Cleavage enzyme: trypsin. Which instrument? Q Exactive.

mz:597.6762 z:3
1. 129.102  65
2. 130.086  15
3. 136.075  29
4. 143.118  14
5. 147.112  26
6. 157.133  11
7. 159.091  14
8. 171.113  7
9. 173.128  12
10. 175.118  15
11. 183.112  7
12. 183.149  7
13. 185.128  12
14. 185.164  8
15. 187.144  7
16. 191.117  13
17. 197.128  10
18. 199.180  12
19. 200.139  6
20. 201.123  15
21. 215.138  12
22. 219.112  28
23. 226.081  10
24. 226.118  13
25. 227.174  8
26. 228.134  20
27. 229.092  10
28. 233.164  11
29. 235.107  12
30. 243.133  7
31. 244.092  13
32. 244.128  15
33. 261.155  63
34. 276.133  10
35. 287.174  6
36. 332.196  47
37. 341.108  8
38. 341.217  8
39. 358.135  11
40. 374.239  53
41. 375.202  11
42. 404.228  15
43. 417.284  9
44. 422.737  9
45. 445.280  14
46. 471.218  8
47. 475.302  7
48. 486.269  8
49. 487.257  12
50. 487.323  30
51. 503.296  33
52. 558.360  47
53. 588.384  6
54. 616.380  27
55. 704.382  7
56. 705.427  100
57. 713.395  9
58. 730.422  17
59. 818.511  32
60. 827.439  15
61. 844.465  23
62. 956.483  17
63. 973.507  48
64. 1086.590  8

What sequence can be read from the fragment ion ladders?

In neutral form, the 3+ precursor at m/z 597.6762 has a mass of 1790.007 Da.

y-ion series, C-terminus onward, starting at 19.018 (water plus a proton):
y1 147.112: +128.094 = K
y2 261.155: +114.043 = N
y3 374.239: +113.084 = L/I
y4 487.323: +113.084 = L/I
y5 558.360: +71.037 = A
y6 705.427: +147.067 = F
y7 818.511: +113.084 = L/I
Last y ion to MH+: 972.50 = a stretch that the mass alone does not identify

From the N-terminus, the b series, with one proton (1.007) as its origin:
b(n) 404.228: +403.221 = a stretch that the mass alone does not identify
b(n) 503.296: +99.068 = V
b(n) 616.380: +113.084 = L/I
b(n) 730.422: +114.042 = N
b(n) 844.465: +114.043 = N
b(n) 973.507: +129.042 = E
b(n) 1086.590: +113.083 = L/I

So far the sequence reads (403.221 Da)VLNNELFALLNK, with masses in place of the unread parts. Any L could be I.

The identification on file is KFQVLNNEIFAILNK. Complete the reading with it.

KFQ weighs 403.222, for the gap of 403.221.
The peptide's calculated mass is 1790.009 Da.

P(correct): 99%
Explained peaks:
147.112: y1
261.155: y2
374.239: y3
487.323: y4
558.360: y5
705.427: y6
818.511: y7
404.228: b3
503.296: b4
616.380: b5
730.422: b6
844.465: b7
422.737: b7²⁺
973.507: b8
487.257: b8²⁺
1086.590: b9
129.102: y1-H2O
130.086: y1-NH3
244.128: y2-NH3
486.269: b4-NH3
713.395: b6-NH3
827.439: b7-NH3
956.483: b8-NH3
475.302: a4
588.384: a5
157.133: int(AI-CO)
185.128: int(AI)
191.117: int(FA-CO)
199.180: int(IL-CO)
200.139: int(QV-CO)
215.138: int(EI-CO)
219.112: int(FA)
226.081: int(NE-H2O)
227.174: int(IL)
228.134: int(QV)
229.092: int(NN)
243.133: int(EI)
244.092: int(NE)
276.133: int(FQ)
332.196: int(IFA)
341.217: int(QVL)
358.135: int(NNE)
375.202: int(FQV)
445.280: int(IFAI)
471.218: int(LNNE)